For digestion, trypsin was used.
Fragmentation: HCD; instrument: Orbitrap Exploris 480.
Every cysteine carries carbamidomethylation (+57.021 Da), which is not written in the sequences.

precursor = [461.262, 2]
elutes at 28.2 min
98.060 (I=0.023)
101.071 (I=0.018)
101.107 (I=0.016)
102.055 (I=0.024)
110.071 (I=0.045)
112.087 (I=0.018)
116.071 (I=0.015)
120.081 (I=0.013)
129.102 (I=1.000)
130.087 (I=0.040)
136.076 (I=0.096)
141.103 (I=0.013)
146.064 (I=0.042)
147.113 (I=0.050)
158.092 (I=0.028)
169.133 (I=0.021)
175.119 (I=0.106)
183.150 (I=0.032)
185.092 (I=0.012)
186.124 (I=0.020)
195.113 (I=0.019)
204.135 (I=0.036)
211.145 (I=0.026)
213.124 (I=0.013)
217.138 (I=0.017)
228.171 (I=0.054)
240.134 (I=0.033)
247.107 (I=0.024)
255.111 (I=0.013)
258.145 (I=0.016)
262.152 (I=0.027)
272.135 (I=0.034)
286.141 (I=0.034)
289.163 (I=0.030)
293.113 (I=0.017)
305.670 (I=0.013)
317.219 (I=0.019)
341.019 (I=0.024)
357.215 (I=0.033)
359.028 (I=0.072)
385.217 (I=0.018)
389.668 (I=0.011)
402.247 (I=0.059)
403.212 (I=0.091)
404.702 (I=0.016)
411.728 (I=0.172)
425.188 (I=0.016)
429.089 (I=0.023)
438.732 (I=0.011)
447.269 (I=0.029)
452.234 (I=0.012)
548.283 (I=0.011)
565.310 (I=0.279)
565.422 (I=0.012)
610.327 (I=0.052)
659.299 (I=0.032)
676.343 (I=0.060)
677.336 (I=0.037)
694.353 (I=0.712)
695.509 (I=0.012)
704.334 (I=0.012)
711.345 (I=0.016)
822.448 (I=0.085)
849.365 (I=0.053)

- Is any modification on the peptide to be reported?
  No reportable modification.

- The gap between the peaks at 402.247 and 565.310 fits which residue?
  The observed gap, 163.063, agrees with the residue mass of tyrosine (Y), 163.063.

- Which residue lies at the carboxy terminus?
  Arginine [R].

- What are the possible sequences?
  VKEYLNR, high, 99%

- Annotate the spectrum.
  101.11: immonium K | 102.06: immonium E | 112.09: immonium R-NH3 | 136.08: immonium Y | 158.09: y1-NH3 | 175.12: y1 | 211.15: b2-NH3 | 228.17: b2 | 240.13: internal KE-H2O | 258.15: internal KE | 272.14: y2-NH3 | 289.16: y2 | 293.11: internal EY | 357.22: b3 | 385.22: y3-NH3 | 402.25: y3 | 403.21: y6-NH3++ | 411.73: y6++ | 548.28: y4-NH3 | 565.31: y4 | 676.34: y5-H2O | 694.35: y5 | 822.45: y6